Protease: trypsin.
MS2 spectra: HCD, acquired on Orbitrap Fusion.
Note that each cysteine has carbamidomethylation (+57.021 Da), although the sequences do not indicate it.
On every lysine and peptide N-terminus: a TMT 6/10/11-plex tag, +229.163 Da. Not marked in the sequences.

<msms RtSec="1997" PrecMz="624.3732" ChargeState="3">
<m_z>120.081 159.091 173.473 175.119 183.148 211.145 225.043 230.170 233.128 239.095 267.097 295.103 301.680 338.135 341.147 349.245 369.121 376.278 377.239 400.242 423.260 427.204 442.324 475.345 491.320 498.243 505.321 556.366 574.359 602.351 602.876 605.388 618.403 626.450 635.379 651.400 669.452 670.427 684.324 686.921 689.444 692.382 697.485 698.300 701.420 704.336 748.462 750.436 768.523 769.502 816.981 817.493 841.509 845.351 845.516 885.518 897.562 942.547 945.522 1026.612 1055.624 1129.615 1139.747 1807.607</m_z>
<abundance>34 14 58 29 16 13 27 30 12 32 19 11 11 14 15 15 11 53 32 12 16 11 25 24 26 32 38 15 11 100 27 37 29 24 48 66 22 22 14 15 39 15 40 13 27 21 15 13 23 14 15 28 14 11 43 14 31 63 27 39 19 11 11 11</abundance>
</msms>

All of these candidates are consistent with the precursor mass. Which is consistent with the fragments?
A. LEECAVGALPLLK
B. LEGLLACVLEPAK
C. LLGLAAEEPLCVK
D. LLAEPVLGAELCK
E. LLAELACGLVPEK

LLGLAAEEPLCVK, listed as C. Compare the matched b and y ions: 1 for A, 1 for B, 11 for C, 1 for D and 3 for E.

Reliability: confident
Fragment assignments:
intact tag 230.170
y1 376.278
y5++ 423.260
y2 475.345
b4 626.450
y3 635.379
b5 697.485
y4 748.462
b6 768.523
y5 845.516
b7 897.562
b8 1026.612